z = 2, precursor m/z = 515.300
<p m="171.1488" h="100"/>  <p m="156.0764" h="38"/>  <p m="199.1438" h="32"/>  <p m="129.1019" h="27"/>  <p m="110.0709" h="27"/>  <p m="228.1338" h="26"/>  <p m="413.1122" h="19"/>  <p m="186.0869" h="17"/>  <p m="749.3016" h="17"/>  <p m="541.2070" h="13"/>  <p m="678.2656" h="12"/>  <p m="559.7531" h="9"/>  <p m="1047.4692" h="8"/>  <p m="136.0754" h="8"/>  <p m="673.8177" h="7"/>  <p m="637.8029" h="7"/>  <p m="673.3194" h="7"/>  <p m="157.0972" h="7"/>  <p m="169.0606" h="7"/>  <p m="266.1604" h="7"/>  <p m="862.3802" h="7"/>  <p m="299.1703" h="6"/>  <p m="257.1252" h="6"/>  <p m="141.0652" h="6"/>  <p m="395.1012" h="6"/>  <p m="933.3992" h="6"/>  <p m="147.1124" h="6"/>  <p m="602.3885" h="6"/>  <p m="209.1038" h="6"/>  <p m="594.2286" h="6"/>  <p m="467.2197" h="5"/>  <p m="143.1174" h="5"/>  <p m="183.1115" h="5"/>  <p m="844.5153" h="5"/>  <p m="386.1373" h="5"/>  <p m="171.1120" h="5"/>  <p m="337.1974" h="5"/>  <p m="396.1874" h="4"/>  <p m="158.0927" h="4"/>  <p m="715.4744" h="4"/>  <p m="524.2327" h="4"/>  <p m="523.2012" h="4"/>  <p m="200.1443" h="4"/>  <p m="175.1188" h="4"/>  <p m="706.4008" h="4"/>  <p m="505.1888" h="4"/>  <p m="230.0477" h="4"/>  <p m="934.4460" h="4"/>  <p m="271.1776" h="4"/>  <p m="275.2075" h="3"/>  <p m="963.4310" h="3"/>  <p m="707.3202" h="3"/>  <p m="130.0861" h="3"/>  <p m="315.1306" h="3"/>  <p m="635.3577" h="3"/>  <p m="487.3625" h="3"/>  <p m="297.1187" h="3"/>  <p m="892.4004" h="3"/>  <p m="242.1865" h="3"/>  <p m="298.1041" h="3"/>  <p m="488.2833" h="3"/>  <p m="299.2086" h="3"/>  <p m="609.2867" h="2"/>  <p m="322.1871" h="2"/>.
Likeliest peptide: ANELDVLKK (high)
Molecular formula: C45H80N12O15; Cleavages seen: 6 of 8; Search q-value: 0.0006; Observed mass: 1028.585 Da; Order not shown by the fragments: A1-N2, V6-L7
Fragment ions: 129.1019 -> y1-H2O; 130.0861 -> y1-NH3; 147.1124 -> y1; 158.0927 -> a2; 169.0606 -> b2-NH3; 186.0869 -> b2; 275.2075 -> y2; 297.1187 -> b3-H2O; 298.1041 -> b3-NH3; 315.1306 -> b3; 487.3625 -> y4; 602.3885 -> y5; 715.4744 -> y6; 844.5153 -> y7

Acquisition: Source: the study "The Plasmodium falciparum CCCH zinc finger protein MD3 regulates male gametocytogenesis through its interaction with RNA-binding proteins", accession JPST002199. Conditions of this sample: organism: Plasmodium falciparum. Cleaved with trypsin. Which fragmentation method? HCD.